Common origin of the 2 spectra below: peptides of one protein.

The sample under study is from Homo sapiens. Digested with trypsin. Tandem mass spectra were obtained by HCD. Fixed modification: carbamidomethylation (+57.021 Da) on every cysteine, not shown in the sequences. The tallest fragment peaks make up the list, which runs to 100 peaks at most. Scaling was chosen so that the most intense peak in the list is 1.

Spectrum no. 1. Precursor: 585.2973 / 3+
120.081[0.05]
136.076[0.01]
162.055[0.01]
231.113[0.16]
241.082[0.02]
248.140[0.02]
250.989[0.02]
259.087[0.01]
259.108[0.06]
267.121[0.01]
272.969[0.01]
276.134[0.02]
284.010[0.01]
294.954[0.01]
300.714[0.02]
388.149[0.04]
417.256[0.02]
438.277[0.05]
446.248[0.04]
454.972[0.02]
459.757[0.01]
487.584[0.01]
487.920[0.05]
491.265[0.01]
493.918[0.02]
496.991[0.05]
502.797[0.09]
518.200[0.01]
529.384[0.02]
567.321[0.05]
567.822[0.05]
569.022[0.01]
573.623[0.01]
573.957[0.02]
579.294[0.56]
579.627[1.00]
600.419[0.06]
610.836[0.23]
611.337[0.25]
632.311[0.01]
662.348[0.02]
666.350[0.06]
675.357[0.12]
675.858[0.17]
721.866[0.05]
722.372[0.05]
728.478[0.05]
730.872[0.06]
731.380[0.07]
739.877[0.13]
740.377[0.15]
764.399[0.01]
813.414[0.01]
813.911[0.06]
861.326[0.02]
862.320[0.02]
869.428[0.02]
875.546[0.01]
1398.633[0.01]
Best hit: QFEESEEFQALLKR
Probability: 0.99
Peak identities: imm(F) 120.08, a2 248.14, b2-17 259.11, b2 276.13, y5(2+) 300.71, b3-17 388.15, y7(2+) 438.28, y8(2+) 502.80, y4 529.38, y9(2+) 567.32, y9(2+) isotope 567.82, precursor-18(3+) 579.29, precursor-17(3+) 579.63, y5 600.42, y10(2+) 610.84, y10(2+) isotope 611.34, y11-18(2+) 666.35, y11(2+) 675.36, y11(2+) isotope 675.86, y6 728.48, y12-18(2+) 730.87, y12(2+) 739.88, y12(2+) isotope 740.38, y13(2+) 813.41, b7-18 861.33, y7 875.55

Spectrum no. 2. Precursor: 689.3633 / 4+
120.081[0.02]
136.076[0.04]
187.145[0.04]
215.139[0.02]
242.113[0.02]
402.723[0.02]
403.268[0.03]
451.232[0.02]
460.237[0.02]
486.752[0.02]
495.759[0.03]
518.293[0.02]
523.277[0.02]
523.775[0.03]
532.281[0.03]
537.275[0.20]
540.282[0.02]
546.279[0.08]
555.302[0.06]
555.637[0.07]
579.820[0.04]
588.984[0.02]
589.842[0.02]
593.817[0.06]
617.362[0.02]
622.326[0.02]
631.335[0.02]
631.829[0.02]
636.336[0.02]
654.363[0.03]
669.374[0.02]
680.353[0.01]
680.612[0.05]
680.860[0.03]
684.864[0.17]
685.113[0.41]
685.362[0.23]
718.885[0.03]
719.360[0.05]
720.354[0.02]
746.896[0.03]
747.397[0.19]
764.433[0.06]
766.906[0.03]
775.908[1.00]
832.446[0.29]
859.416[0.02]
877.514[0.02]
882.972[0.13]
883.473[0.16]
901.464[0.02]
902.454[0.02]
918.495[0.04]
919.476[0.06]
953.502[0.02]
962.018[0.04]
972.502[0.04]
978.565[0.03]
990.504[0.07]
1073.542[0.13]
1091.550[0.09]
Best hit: YGTHFLLSATLGGEESLTIFVDKQK
Probability: 0.99
Peak identities: imm(F) 120.08, imm(Y) 136.08, TL-28 internal 187.15, TL internal 215.14, y3 403.27, b8-18(2+) 451.23, b8(2+) 460.24, b9-18(2+) 486.75, b9(2+) 495.76, y4 518.29, b10-18(2+) 537.28, b10(2+) 546.28, y15(3+) 555.30, y15(3+) isotope 555.64, y16(3+) 588.98, y10(2+) 589.84, b11-18(2+) 593.82, y5 617.36, b12-18(2+) 622.33, b12(2+) 631.34, y11(2+) 654.36, precursor-18(4+) 684.86, precursor-17(4+) 685.11, precursor-17(4+) isotope 685.36, y12(2+) 718.89, b6 719.36, y13(2+) 747.40, y6 764.43, y14-18(2+) 766.91, y14(2+) 775.91, b7 832.45, y7 877.51, y16(2+) 882.97, y16(2+) isotope 883.47, b8-18 901.46, y17(2+) 918.50, b8 919.48, y18-17(2+) 953.50, y18(2+) 962.02, b9-18 972.50, y8 978.57, b9 990.50, b10-18 1073.54, b10 1091.55

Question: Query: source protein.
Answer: BMP/retinoic acid-inducible neural-specific protein 2 (BRINP2, Q9C0B6).

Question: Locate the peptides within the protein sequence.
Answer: YGTHFLLSATLGGEESLTIFVDKQK (142-166), QFEESEEFQALLKR (333-346).

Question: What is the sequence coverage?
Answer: Of 783 residues, they cover 39 (5%).